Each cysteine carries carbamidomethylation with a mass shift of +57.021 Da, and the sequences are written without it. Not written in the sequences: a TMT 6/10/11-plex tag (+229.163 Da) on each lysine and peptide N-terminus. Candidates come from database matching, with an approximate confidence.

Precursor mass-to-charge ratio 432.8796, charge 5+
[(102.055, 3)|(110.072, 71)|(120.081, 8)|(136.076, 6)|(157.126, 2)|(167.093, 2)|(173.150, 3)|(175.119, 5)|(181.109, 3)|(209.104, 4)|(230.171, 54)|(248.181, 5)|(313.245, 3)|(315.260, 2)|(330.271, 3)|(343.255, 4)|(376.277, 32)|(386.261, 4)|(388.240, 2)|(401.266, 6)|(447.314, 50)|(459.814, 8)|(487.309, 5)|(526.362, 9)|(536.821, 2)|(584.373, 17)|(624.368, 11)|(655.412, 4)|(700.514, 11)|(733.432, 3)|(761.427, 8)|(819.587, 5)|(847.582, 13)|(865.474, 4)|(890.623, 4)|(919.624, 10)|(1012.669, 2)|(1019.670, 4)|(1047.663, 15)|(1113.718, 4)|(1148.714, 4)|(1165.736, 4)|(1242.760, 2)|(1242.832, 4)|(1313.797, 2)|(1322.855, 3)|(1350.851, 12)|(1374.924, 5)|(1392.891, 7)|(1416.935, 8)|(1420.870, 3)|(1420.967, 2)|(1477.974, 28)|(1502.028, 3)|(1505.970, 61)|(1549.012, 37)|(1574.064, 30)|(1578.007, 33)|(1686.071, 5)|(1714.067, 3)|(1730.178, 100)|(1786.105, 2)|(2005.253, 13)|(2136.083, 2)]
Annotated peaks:
| m/z | ion |
|---|---|
| 110.072 | immonium H |
| 1505.970 | b(7)+ |
| 230.171 | whole tag |
| 447.314 | y(2)+ |
| 376.277 | y(1)+ |
| 1477.974 | a(7)+ |
| 584.373 | y(3)+ |
| 1047.663 | b(5)+ |
| 847.582 | b(3)+ |
| 700.514 | b(2)+ |
| 120.081 | immonium F |
| 459.814 | b(4)++ |
| 1686.071 | a(9)+ |
| 819.587 | a(3)+ |
| 1019.670 | a(5)+ |
| 1113.718 | y(6)+ |
| 343.255 | b(1)+ |
| 655.412 | y(4)+ |
| 1148.714 | b(6)+ |
| 209.104 | internal AH |
| 102.055 | immonium E |
| 181.109 | internal AH-CO |
| 1714.067 | b(9)+ |
| 315.260 | a(1)+ |
| 1242.760 | y(7)+ |
| 1313.797 | y(8)+ |
| 1012.669 | y(5)+ |
Match: IKFAETKAHAK (prob. 99%)
Theoretical neutral mass: 2159.3602 Da
Error: +0.7 ppm
Explained intensity: 54%
Protein: Dynactin subunit 1 (DCTN1, Q14203)
Organism: Homo sapiens
Precursor neutral mass: 2159.362 Da
Stretches of unproven order: none

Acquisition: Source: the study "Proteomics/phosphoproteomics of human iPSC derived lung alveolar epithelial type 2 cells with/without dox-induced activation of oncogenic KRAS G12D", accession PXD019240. Sample source (organism): Homo sapiens. Experimental condition: strain: iPSC line with NKX2-1 GFP and SFTPC tdTomato reporters; material: iPSC-derived alveolar epithelial type 2 cells; genotype: doxycycline-inducible KRAS G12D in AAVS1; extract: whole proteome; tmt mix: doxycycline vs vehicle. Proteolytic enzyme: trypsin. The measurements were made on Q Exactive HF-X. Peaks come from MaxQuant's processed lists, in which most multiply charged fragments are given as 1+.